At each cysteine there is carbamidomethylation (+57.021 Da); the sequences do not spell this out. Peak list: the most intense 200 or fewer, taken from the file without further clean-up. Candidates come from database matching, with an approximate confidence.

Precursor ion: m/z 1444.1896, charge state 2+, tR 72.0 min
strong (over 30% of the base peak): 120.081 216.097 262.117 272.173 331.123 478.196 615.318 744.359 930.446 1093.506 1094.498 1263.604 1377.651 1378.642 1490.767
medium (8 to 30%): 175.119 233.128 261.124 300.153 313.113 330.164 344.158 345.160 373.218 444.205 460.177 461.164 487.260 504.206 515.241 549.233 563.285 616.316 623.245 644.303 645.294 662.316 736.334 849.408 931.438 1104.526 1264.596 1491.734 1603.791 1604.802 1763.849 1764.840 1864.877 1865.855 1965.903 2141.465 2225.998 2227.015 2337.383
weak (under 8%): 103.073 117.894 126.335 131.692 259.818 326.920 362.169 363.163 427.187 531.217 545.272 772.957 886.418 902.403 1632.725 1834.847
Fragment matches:
| m/z | ion |
|---|---|
| 175.119 | y1 +R |
| 272.173 | y2 +P |
| 373.218 | y3 +T |
| 487.260 | y4 +N |
| 615.318 | y5 +Q |
| 744.359 | y6 +E |
| 930.446 | y7 +W |
| 1093.506 | y8 +Y |
| 1263.604 | y10 +GI |
| 1377.651 | y11 +N |
| 1490.767 | y12 +I |
| 1603.791 | y13 +L |
| 1763.849 | y14 +C |
| 1864.877 | y15 +T |
| 262.117 | b2 +FN |
| 363.163 | b3 +T |
| 478.196 | b4 +D |
| 662.316 | b6 +IA |
| 1104.526 | y18-H2O^2 |
| 460.177 | b4-H2O |
| 461.164 | b4-NH3 |
| 644.303 | b6-H2O |
| 645.294 | b6-NH3 |
| 216.097 | NT internal |
| 233.128 | PY-CO internal |
| 261.124 | PY internal |
| 300.153 | DIA internal |
| 313.113 | NTD-H2O internal |
| 330.164 | TDI internal |
| 331.123 | NTD internal |
| 344.158 | QNT internal |
| 362.169 | PYT internal |
| 444.205 | NTDI internal |
| 623.245 | PYTTC internal |
| 736.334 | PYTTCL internal |
| 120.081 | immonium F |
| 616.316 | y5 iso1 |
| 1604.802 | y13 iso1 |
| 1764.840 | y14 iso1 |
Top candidate: FNTDIAPYTTCLINGIYWEQNTPR, 0.95
Chemical formula: C130H191N33O40S
Calculated mass: 2886.3647 Da
Precursor error: -0.0 ppm
Bond coverage: 18 of 23
Protein match: Alpha-aminoadipic semialdehyde synthase, mitochondrial (AASS, Q9UDR5)
Taxon: Homo sapiens
Order not fixed by the main ion series: F1-N2, I5-A6, P7-T9, G15-I16

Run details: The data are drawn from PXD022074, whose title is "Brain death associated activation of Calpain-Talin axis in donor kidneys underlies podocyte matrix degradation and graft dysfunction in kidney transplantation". The analysed material came from Homo sapiens. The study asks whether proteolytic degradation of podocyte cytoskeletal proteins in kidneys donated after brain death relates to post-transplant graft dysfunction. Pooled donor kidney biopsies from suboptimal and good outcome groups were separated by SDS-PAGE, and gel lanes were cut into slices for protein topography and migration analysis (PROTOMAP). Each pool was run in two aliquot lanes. Recorded for this sample: run type: fraction series; material: kidney cortex biopsy, pooled; fraction: gel slice 08. Digestion enzyme: trypsin. The instrument was Q Exactive HF.